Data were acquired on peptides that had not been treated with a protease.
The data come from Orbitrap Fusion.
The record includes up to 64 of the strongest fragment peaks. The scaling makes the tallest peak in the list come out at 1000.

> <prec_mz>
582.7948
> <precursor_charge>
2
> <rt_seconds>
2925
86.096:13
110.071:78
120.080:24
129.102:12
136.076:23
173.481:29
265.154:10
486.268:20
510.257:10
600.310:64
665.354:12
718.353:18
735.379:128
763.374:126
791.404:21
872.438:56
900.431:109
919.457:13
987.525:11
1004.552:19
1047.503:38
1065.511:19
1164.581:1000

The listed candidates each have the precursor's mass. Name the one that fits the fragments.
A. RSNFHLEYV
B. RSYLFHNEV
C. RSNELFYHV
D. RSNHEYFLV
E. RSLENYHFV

Which one? E, RSLENYHFV. Matching b and y ions: 1 for A, 1 for B, 2 for C, 1 for D and 6 for E.

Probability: 99%
Peaks accounted for:
  1164.581 p
  735.379 a6
  763.374 b6
  900.431 b7
  110.071 H immonium
  600.310 b5
  872.438 a7
  1047.503 b8
  120.080 F immonium
  136.076 Y immonium
  486.268 b4
  86.096 L/I immonium
  265.154 y2